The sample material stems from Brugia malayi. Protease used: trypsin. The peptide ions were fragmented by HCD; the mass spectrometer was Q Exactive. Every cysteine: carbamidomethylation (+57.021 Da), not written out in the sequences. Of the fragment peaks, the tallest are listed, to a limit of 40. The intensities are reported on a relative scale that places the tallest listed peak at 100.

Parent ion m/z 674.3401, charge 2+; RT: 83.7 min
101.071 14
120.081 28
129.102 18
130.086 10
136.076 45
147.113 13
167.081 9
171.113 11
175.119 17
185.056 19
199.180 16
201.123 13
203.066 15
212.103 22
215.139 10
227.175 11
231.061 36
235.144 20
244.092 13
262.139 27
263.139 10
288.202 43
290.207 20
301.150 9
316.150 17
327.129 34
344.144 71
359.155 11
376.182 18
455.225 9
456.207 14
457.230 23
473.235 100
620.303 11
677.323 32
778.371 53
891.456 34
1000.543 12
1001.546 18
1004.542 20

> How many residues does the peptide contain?
Number of residues: 12.

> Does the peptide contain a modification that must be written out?
Negative.

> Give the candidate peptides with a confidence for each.
DDILLTGFPNDK
Posterior probability: 0.99

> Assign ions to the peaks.
473.235: y4, 344.144: b3, 778.371: y7, 231.061: b2, 891.456: y8, 327.129: PND internal, 677.323: y6, 120.081: imm(F), 262.139: y2, 457.230: b4, 212.103: PN internal, 1004.542: y9, 376.182: y3, 129.102: y1-H2O, 316.150: a3, 199.180: IL-CO internal, 203.066: a2, 456.207: y4-NH3, 147.113: y1, 227.175: IL internal, 359.155: y3-NH3, 620.303: y5, 130.086: y1-NH3, 215.139: LT internal, 455.225: y4-H2O

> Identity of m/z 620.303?
The peak at m/z 620.303 is the ion y5, which here means the last 5 residues (FPNDK), charge 1+.

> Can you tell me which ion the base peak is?
Ion: y4. m/z: 473.235. Corresponds to the last 4 residues (PNDK), charge 1+.

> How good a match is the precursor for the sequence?
The m/z should be 674.3432 in theory, so the error is -4.6 ppm.

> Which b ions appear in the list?
b2, b3 and b4.